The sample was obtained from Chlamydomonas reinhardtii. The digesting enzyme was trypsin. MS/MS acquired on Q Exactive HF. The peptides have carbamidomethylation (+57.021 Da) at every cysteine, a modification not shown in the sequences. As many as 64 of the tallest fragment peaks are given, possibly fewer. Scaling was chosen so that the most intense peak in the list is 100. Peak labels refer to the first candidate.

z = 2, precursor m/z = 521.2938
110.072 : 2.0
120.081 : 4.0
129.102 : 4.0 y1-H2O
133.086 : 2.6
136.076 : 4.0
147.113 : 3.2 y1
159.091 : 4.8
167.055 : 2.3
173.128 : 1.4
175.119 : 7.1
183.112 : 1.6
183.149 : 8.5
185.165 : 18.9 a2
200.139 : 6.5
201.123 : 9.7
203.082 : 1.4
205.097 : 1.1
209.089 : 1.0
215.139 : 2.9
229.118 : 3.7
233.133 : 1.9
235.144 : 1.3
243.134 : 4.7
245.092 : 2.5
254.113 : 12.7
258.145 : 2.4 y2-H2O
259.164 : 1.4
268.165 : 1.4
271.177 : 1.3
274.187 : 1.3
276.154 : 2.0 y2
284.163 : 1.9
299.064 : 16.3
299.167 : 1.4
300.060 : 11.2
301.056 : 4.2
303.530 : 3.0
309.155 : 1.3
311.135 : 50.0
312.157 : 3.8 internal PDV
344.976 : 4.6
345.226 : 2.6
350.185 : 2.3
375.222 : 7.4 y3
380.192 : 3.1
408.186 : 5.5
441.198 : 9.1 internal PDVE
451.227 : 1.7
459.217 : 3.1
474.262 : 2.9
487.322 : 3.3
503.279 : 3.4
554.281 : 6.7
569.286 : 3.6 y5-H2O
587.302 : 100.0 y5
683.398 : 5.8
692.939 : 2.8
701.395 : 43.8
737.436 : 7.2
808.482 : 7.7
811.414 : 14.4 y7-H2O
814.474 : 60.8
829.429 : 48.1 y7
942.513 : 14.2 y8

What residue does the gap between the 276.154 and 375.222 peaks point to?
The gap comes to 99.068. The residue that fits is valine (V), residue mass 99.068.

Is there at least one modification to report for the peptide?
No modifications to list.

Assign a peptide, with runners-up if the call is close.
1. VLELPDVEK: 0.99

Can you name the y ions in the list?
y1, y2, y3, y5, y7 and y8.

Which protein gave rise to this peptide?
indole-3-glycerol-phosphate synthase (CHLRE_13g602350v5, A0A2K3D197), residues 249 to 257.